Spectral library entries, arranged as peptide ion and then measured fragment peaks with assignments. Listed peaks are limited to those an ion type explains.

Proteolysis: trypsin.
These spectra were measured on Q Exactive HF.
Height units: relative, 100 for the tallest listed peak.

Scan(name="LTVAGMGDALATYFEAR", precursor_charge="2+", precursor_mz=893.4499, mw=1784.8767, mass_to_charge=[136.076, 171.113, 173.128, 175.119, 187.144, 197.129, 201.123, 215.139, 228.132, 246.155, 296.197, 786.373, 857.409, 970.491, 1041.530, 1156.553, 1213.582, 1344.627, 1401.651, 1472.664], height=[50, 15, 16, 27, 15, 61, 29, 77, 17, 15, 64, 46, 77, 44, 66, 16, 100, 27, 86, 52], annotation=["imm Y", "int. VA", "int. TV-CO", "y1+", "a2+", "b2-H2O+", "int. TV", "b2+", "int. VAG", "y2+", "b3-H2O+", "y6+", "y7+", "y8+", "y9+", "y10+", "y11+", "y12+", "y13+", "y14+"])
Probability: 99%

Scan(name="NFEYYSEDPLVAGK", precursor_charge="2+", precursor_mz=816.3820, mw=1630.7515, mass_to_charge=[120.081, 129.102, 130.086, 136.075, 147.113, 204.134, 234.123, 262.117, 275.170, 391.159, 584.376, 915.487, 1078.555, 1241.598], height=[91, 54, 15, 97, 48, 27, 86, 85, 46, 87, 83, 48, 100, 28], annotation=["imm F", "y1-H2O+", "y1-NH3+", "imm Y", "y1+", "y2+", "a2+", "b2+", "y3+", "b3+", "y6+", "y9+", "y10+", "y11+"])
Probability: 99%

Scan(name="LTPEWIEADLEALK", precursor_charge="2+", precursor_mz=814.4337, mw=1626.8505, mass_to_charge=[129.102, 130.086, 147.112, 159.092, 187.144, 199.107, 215.139, 227.102, 260.196, 331.234, 413.180, 460.280, 526.265, 573.360, 655.306, 688.382, 707.362, 759.422, 870.453, 888.465, 1001.549, 1187.626, 1316.667, 1413.717], height=[14, 5, 21, 27, 21, 55, 18, 100, 10, 16, 59, 8, 13, 16, 7, 13, 30, 37, 5, 69, 57, 74, 19, 13], annotation=["y1-H2O+", "y1-NH3+", "y1+", "imm W", "a2+", "int. TP", "b2+", "int. PE", "y2+", "y3+", "int. PEW", "y4+", "int. PEWI", "y5+", "int. PEWIE", "y6+", "y12++", "y7+", "y8-H2O+", "y8+", "y9+", "y10+", "y11+", "y12+"])
Probability: 99%